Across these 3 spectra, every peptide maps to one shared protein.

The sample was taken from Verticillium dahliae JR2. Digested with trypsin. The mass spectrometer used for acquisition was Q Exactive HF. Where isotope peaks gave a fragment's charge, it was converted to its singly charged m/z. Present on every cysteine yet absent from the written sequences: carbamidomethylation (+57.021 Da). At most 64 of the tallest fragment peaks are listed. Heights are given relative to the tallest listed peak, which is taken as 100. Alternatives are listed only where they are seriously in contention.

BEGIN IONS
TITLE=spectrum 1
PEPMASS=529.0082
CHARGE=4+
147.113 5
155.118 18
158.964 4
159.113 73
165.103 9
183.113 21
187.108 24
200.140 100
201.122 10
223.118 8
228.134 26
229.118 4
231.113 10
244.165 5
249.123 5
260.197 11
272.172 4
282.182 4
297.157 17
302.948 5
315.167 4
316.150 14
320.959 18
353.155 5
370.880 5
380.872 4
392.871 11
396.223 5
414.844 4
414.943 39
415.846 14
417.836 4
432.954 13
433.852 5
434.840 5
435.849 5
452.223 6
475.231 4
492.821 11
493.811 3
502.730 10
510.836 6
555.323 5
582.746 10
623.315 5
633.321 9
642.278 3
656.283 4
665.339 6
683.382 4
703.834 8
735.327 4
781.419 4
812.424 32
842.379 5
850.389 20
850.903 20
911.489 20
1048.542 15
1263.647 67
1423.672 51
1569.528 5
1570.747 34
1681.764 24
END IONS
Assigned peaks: 147.113 y1 | 260.197 y2 | 555.323 y5 | 683.382 y6 | 812.424 y7 | 911.489 y8 | 1048.542 y9 | 1263.647 y12 | 1423.672 y13 | 475.231 y13^3 | 1570.747 y14 | 228.134 b2 | 315.167 b3 | 623.315 y12-18^2 | 703.834 y13-17^2 | 1681.764 y15-18 | 297.157 b3-18 | 396.223 b4-18 | 200.140 a2 | 159.113 int SV-28 | 183.113 int IS-18 | 187.108 int SV | 201.122 int IS | 229.118 int VE | 316.150 int SVE | 353.155 int GGTH
Suggested sequence: NISVEFCGGTHVEQTGHIK
Conf.: confident, 99%

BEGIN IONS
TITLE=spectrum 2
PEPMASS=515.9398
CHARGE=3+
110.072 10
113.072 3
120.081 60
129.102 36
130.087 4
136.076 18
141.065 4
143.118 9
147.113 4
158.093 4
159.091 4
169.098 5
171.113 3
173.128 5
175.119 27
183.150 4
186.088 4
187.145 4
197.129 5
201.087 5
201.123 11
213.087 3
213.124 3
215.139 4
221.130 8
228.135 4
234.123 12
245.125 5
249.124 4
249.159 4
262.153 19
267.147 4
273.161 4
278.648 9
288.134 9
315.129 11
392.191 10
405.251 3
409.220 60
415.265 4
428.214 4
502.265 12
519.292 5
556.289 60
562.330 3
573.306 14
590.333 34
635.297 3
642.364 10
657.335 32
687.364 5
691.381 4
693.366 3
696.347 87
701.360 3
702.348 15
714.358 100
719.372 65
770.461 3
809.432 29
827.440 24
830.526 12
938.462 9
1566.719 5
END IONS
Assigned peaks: 175.119 y1 | 262.153 y2 | 409.220 y3 | 556.289 y4 | 278.648 y4^2 | 657.335 y5 | 714.358 y6 | 827.440 y7 | 405.251 b3 | 519.292 b4 | 590.333 b5 | 719.372 b6 | 158.093 y1-17 | 245.125 y2-17 | 392.191 y3-17 | 696.347 y6-18 | 809.432 y7-18 | 502.265 b4-17 | 573.306 b5-17 | 701.360 b6-18 | 702.348 b6-17 | 691.381 a6 | 143.118 int IG-28 | 171.113 int IG | 186.088 int NA | 201.087 int AE | 221.130 int TF-28 | 228.135 int LN | 249.124 int TF | 315.129 int NAE | 428.214 int LNAE | 120.081 immonium F | 136.076 immonium Y
Suggested sequence: KYLNAEIGTFFSR
Conf.: confident, 99%

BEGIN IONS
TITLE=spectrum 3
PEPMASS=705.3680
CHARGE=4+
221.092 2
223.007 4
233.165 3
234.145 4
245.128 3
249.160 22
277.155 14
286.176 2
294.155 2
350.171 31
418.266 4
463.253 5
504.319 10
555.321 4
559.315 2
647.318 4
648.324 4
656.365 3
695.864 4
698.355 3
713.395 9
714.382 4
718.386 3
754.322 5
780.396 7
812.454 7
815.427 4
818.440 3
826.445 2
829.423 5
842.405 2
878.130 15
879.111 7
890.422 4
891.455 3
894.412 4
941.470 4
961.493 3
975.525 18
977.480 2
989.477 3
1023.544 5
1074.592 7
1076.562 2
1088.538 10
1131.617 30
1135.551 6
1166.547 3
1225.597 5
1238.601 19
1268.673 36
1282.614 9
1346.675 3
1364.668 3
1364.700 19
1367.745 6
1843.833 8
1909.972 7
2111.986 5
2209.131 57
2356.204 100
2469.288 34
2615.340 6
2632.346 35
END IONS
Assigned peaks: 234.145 y2 | 418.266 y4 | 555.321 y5 | 656.365 y6 | 713.395 y7 | 812.454 y8 | 975.525 y9 | 1074.592 y10 | 1131.617 y11 | 1268.673 y12 | 1367.745 y13 | 826.445 y16^2 | 1909.972 y18 | 1076.562 y21^2 | 2209.131 y22 | 2356.204 y23 | 2469.288 y24 | 2632.346 y25 | 878.130 y25^3 | 350.171 b3 | 463.253 b4 | 891.455 b26^3 | 2615.340 y25-17 | 249.160 int YL-28 | 277.155 int YL | 294.155 int VHG
Suggested sequence: SVYLFGGGKEENAVVHGVYVGTHLASK
Conf.: confident, 99%

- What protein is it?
  Alanine--tRNA ligase (ALA1, A0A2J8DPF8).

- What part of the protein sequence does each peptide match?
  KYLNAEIGTFFSR (339-351), NISVEFCGGTHVEQTGHIK (713-731), SVYLFGGGKEENAVVHGVYVGTHLASK (877-903).

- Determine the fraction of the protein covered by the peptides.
  Covered: 59 of 956 residues = 6%.